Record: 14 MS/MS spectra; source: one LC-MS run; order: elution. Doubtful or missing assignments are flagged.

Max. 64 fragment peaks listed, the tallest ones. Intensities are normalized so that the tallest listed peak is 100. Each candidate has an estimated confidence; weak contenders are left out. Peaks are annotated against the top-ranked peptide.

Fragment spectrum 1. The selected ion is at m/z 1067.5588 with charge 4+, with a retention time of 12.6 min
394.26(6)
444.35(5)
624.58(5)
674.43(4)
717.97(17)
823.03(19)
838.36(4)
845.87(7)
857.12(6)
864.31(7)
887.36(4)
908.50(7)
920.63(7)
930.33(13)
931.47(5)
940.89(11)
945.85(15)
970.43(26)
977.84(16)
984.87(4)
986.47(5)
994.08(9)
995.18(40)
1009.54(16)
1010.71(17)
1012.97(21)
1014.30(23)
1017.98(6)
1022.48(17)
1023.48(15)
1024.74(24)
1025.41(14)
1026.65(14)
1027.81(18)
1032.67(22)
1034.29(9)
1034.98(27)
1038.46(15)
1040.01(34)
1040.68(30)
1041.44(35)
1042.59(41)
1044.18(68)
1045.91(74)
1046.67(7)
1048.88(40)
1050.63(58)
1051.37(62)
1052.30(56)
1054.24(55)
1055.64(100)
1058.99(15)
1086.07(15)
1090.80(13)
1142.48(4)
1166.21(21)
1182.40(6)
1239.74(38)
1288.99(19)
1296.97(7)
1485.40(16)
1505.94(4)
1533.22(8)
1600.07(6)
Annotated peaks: no ion series assigned
Ranking: unidentified

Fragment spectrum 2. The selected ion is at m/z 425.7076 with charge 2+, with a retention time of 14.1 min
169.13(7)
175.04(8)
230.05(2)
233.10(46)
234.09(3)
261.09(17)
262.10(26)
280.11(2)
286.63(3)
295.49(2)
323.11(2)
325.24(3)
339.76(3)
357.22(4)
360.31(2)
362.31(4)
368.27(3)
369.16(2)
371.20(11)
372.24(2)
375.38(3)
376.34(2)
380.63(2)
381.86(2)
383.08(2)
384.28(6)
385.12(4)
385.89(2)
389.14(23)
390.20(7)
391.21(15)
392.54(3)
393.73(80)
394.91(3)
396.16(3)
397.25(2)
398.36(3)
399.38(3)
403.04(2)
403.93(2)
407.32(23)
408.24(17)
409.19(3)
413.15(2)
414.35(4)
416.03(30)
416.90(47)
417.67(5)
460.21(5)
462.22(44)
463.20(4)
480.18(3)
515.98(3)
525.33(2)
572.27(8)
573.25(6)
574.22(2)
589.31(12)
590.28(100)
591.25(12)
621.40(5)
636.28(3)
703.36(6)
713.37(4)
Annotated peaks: y1 = 175.04, y2 = 262.10, y3 = 391.21, y4 = 462.22, y5 = 590.28, y6 = 703.36, b2 = 261.09, b3 = 389.14, b4 = 460.21, b5 = 589.31, b3-H2O = 371.20, a2 = 233.10, p-H2O 2+ = 416.90, b3 13C = 390.20, y4 13C = 463.20, y5 13C = 591.25
Ranking:
  M(ox)IQAESR | 95%

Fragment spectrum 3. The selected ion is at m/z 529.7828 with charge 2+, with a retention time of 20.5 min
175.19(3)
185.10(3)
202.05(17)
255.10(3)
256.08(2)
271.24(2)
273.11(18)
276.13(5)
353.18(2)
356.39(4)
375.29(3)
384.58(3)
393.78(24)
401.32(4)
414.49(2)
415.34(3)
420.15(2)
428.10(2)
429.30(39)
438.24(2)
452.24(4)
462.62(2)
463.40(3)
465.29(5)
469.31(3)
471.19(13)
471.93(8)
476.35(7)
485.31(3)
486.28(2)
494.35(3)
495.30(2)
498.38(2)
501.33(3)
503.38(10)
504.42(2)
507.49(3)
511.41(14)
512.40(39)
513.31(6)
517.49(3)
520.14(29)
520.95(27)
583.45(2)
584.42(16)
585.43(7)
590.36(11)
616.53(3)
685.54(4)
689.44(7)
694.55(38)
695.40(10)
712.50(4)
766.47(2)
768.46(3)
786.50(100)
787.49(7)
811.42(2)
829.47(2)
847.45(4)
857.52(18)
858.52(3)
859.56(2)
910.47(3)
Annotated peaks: y1 = 175.19, y2 = 276.13, y3 = 375.29, y4 = 476.35, y5 = 590.36, y6 = 689.44, y7 = 786.50, y7 2+ = 393.78, y8 = 857.52, y8 2+ = 429.30, b2 = 202.05, b3 = 273.11, b5 = 469.31, b6 = 583.45, y7-H2O = 768.46, b2-NH3 = 185.10, b3-H2O = 255.10, b3-NH3 = 256.08, b4-NH3 = 353.18, b5-NH3 = 452.24, b8-NH3 = 766.47, y7 13C = 787.49, y8 13C = 858.52
Ranking:
  SNAPVNTVTR | 99%

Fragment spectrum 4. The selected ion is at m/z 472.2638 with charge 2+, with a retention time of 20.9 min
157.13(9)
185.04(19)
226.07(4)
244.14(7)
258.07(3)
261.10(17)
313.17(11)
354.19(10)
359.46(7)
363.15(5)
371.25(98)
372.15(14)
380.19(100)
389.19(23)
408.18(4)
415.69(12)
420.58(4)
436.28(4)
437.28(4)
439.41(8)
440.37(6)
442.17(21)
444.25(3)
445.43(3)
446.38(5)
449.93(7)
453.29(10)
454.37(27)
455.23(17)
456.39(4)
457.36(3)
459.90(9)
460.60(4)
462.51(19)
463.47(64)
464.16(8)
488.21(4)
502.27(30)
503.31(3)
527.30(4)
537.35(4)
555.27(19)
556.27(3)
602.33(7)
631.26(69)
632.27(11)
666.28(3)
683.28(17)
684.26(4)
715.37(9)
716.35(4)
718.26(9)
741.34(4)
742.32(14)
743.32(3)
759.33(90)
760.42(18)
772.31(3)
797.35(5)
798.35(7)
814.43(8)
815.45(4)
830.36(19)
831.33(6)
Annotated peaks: y4 = 502.27, y5 = 631.26, y6 = 759.33, y6 2+ = 380.19, y7 = 830.36, y7 2+ = 415.69, b2 = 185.04, b3 = 313.17, b4 = 442.17, b6 = 684.26, b7 = 797.35, y6-H2O = 741.34, y6-NH3 = 742.32, b6-H2O = 666.28, a2 = 157.13, y6-H2O 2+ or y3-NH3 = 371.25, p-H2O 2+ = 463.47, y4 13C = 503.31, y5 13C = 632.27, y6-NH3 13C = 743.32, y6 13C = 760.42, y7 13C = 831.33
Ranking:
  LAQENQIK | 95%

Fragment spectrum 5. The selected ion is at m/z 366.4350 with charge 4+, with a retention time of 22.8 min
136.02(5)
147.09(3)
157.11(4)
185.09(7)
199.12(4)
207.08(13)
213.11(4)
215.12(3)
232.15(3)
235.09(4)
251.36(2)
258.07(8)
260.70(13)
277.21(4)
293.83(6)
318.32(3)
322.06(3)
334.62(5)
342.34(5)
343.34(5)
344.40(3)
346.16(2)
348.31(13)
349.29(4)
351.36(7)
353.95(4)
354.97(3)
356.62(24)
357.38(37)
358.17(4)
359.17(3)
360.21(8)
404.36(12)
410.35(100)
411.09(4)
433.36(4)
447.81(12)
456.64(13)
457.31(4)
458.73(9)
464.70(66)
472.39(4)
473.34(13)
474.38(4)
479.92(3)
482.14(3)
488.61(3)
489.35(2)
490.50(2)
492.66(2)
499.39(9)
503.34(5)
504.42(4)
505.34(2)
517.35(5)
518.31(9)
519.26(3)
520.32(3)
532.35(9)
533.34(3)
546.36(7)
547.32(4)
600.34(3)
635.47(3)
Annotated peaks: no ion series assigned
Ranking: none found

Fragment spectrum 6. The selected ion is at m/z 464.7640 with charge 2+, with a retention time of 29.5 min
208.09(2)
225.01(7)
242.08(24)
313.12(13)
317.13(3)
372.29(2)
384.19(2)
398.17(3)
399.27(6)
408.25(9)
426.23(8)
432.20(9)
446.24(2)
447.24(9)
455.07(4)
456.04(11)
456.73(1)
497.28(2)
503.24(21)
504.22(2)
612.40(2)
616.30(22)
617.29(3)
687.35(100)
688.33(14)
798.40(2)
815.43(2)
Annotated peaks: no ion series assigned
Ranking: none found

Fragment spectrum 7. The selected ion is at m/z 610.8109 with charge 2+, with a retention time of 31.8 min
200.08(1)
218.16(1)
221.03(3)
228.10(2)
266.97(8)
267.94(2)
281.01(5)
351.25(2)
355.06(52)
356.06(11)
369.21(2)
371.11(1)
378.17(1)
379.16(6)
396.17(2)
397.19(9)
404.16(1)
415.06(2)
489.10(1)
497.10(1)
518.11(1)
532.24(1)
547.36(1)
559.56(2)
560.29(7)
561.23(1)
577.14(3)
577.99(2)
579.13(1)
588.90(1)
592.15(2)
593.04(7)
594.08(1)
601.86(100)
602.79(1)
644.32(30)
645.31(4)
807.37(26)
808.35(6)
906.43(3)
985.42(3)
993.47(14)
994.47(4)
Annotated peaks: y2 = 218.16, y6 = 644.32, y7 = 807.37, y8 = 906.43, y9 = 993.47, b5 = 577.14, b4-H2O = 396.17, b4-NH3 = 397.19, b5-NH3 = 560.29, b9-H2O = 985.42, p-H2O 2+ = 601.86, b5-NH3 13C = 561.23, y6 13C = 645.31, y7 13C = 808.35, y9 13C = 994.47
Ranking:
  QVSVYPAEEAK | 95%

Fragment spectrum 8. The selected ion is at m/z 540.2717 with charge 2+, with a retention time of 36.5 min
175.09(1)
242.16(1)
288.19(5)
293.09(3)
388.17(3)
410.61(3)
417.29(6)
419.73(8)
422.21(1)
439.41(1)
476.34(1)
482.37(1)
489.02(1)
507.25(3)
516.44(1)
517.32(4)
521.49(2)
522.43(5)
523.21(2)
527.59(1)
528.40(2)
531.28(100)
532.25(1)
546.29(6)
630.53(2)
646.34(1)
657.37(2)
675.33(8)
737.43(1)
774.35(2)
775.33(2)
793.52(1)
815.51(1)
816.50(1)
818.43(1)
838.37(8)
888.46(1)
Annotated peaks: y1 = 175.09, y2 = 288.19, y3 = 417.29, y4 = 546.29, y5 = 675.33, y6 = 838.37, y6 2+ = 419.73, b3-NH3 = 388.17, b4-NH3 = 517.32, b6-H2O = 774.35, b6-NH3 = 775.33, p-H2O 2+ = 531.28
Ranking:
  QLYEEEIR | 99%

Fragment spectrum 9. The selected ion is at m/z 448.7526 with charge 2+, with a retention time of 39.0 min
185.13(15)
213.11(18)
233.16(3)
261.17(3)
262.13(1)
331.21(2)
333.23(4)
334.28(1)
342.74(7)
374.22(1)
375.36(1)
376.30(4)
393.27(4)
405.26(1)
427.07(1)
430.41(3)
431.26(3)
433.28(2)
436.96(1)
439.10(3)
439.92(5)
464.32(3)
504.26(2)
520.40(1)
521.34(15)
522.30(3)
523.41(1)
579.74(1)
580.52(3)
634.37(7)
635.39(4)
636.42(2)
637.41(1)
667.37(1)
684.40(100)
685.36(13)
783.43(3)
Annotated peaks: y3 = 376.30, y6 = 783.43, b2 = 261.17, b4 = 521.34, b5 = 635.39, a2 = 233.16, p-H2O 2+ = 439.92, b4 13C = 522.30
Ranking:
  IFIFNSR | 30%
  LFLFNSR | 30%
  LFIFNSR | 30%
I/L variants: identical fragment masses.

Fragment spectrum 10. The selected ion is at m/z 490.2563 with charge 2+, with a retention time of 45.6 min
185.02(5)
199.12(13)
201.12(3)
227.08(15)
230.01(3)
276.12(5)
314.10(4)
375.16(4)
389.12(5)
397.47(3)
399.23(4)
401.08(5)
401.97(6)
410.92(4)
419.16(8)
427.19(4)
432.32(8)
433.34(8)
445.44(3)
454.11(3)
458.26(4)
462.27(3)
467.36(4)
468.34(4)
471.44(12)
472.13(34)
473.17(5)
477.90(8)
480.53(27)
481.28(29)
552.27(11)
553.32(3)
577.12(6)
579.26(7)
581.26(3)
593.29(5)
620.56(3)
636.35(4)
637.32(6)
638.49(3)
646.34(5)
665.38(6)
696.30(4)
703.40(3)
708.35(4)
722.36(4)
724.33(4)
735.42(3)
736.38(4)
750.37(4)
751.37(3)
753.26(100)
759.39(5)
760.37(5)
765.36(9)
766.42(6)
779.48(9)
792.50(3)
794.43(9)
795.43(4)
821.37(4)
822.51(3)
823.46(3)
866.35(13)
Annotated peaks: no ion series assigned
Ranking: no peptide assigned

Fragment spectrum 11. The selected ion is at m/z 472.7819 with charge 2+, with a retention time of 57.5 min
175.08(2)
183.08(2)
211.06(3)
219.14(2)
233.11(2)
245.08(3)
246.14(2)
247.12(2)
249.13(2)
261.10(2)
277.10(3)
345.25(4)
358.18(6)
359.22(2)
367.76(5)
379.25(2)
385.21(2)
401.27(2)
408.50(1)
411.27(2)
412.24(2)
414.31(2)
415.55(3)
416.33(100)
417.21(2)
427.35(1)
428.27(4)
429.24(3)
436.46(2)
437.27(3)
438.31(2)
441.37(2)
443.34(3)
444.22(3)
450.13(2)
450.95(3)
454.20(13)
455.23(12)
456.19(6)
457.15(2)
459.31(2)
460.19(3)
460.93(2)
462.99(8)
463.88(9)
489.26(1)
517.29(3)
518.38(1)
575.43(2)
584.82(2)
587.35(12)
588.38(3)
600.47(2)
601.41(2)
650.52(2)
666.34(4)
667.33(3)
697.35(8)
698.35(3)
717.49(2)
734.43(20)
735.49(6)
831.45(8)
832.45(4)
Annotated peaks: no ion series assigned
Ranking: unassigned

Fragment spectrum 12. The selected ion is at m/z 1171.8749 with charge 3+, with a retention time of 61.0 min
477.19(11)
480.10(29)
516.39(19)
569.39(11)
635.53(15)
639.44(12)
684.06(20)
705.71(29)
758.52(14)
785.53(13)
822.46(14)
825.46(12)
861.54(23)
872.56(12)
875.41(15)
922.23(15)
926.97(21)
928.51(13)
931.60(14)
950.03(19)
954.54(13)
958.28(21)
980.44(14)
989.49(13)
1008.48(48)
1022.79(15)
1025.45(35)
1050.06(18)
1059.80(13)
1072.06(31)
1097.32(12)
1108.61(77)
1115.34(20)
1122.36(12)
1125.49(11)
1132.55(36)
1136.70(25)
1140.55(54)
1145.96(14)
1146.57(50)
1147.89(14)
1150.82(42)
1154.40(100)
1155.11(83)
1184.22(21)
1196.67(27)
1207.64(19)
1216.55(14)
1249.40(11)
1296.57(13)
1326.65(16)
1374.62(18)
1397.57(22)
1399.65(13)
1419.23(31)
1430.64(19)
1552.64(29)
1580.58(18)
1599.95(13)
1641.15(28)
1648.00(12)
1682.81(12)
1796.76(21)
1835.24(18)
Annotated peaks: no ion series assigned
Ranking: not identified

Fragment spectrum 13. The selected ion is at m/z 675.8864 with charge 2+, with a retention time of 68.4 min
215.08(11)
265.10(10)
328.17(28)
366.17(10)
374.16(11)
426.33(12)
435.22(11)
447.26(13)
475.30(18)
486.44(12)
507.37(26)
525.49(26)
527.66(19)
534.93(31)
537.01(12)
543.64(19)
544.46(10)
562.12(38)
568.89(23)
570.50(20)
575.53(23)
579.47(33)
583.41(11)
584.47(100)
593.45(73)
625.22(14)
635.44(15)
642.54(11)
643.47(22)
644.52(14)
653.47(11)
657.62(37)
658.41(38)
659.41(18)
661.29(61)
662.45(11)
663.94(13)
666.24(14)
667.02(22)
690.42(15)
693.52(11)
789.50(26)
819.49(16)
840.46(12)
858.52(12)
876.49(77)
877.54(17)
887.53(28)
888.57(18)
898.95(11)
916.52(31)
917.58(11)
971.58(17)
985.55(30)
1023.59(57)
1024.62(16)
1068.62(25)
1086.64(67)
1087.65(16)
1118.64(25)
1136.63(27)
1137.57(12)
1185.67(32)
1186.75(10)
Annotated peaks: no ion series assigned
Ranking: none found

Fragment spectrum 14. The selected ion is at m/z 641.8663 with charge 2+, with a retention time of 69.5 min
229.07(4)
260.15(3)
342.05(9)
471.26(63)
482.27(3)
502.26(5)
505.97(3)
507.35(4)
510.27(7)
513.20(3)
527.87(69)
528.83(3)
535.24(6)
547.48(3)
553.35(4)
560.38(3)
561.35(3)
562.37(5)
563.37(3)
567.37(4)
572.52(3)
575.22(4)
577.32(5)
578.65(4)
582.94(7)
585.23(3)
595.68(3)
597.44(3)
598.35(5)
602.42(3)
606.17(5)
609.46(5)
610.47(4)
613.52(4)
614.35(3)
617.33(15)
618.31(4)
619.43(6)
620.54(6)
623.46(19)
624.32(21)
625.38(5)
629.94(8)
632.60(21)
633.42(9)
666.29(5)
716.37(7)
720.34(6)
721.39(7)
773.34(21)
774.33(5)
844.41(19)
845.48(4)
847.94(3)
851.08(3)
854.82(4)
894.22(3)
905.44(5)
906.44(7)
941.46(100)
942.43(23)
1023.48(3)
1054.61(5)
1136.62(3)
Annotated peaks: no ion series assigned
Ranking: no peptide assigned

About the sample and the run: Enzyme: trypsin. The instrument was LTQ Orbitrap Velos, and the fragmentation method was CID. The fragment scans are low resolution (about ±0.5 m/z).